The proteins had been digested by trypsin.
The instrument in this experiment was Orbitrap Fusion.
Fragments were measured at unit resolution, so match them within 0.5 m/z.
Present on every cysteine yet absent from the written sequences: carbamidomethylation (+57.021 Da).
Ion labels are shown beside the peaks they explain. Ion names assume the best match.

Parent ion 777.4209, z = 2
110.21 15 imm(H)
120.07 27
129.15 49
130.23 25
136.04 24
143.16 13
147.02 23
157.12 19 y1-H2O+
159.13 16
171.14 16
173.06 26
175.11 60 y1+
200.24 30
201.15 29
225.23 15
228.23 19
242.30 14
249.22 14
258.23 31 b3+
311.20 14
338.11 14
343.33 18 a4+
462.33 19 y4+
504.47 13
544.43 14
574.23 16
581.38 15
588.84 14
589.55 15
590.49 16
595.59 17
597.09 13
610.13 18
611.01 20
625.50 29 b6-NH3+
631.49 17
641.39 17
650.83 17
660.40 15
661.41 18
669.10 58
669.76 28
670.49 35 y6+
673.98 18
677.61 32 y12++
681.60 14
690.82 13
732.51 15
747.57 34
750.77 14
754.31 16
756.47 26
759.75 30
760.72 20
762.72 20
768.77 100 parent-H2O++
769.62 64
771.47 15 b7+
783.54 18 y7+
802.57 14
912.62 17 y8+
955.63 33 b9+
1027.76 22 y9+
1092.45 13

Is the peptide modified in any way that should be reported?
No modifications to list.

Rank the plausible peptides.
{"SLGIRDELAHSSIR": 0.99}

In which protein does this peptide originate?
Cysteine desulfurase IscS (iscS, P57657), residues 341 to 354.

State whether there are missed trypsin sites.
Yes: after R5 (1 in all).

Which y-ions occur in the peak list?
y1, y4, y6, y7, y8, y9 and y12.

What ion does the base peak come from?
It is parent-H2O++ at m/z 768.77: the whole peptide after loss of water.